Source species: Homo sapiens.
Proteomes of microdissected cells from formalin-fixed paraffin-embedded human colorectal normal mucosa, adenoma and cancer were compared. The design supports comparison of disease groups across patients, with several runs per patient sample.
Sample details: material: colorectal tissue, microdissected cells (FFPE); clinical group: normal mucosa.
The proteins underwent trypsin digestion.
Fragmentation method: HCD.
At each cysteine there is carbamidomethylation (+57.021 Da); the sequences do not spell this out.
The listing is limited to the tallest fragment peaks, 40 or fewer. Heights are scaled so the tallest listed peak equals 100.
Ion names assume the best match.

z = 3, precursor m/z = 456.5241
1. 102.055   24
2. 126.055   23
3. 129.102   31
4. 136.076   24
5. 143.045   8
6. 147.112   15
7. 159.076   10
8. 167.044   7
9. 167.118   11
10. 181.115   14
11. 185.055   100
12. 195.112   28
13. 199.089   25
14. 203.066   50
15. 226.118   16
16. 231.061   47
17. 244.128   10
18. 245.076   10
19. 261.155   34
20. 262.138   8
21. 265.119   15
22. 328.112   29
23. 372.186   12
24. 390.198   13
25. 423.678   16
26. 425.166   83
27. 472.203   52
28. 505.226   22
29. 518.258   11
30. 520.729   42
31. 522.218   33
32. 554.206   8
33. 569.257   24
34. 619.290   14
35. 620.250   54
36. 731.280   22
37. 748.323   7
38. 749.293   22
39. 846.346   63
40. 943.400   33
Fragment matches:
147.112,y1 +K
261.155,y2 +N
390.198,y3 +E
505.226,y4 +D
620.250,y5 +D
749.293,y6 +E
846.346,y7 +P
423.678,y7^2
943.400,y8 +P
472.203,y8^2
520.729,y9^2 +P
569.257,y10^2 +P
231.061,b2 +DD
328.112,b3 +P
425.166,b4 +P
522.218,b5 +P
129.102,y1-H2O
244.128,y2-NH3
372.186,y3-H2O
731.280,y6-H2O
203.066,a2
167.118,internal-PP-CO
195.112,internal-PP
245.076,internal-ED
518.258,internal-PPPPE
554.206,internal-PPEDD
102.055,imm E
Possible sequences:
- DDPPPPEDDENK	firm
Mods: none
Chemical formula: C56H82N14O26
From protein: S-phase kinase-associated protein 1 (SKP1, P63208)
Taxon: Homo sapiens
Measured neutral mass: 1366.550 Da